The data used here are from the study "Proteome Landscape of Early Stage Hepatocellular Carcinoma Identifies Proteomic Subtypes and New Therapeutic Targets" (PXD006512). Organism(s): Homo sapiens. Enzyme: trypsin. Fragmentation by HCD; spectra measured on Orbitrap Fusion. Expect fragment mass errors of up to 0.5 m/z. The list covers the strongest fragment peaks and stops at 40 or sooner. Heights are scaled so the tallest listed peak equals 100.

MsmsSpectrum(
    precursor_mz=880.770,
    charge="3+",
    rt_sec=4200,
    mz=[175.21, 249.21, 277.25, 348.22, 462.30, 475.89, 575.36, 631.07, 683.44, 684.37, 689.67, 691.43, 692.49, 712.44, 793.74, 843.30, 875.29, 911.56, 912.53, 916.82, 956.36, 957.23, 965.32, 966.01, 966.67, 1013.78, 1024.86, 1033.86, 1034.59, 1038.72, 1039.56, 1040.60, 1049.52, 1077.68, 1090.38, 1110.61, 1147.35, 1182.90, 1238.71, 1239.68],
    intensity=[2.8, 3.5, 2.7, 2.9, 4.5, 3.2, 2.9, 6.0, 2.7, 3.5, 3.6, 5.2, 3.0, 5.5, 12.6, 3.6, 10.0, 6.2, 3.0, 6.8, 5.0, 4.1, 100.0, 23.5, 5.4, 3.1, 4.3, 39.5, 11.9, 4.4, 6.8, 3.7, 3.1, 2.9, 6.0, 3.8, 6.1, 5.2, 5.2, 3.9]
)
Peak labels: y_1 at 175.21; y_5 at 691.43; y_7 at 911.56; y_9 at 1110.61; y_10 at 1238.71; y_13(2+) at 793.74; y_16(2+) at 965.32; y_17(2+) at 1033.86; y_18(2+) at 1090.38; y_19(2+) at 1147.35; y_20(2+) at 1182.90; b_2 at 277.25; b_3 at 348.22; b_4 at 462.30; b_5 at 575.36; b_6 at 712.44; b_17-18(2+) at 966.67; a_2 at 249.21; a_6 at 684.37; y_5 13C at 692.49; y_7 13C at 912.53; y_10 13C at 1239.68
Best hit: EFANIHPFVPLDQAQGYQQLFR and a sodium ion in place of a proton (+21.982 Da), position not fixed by the fragments, 0.90
Source protein: Glycine dehydrogenase (decarboxylating), mitochondrial (GLDC, P23378)
Observed mass: 2639.288 Da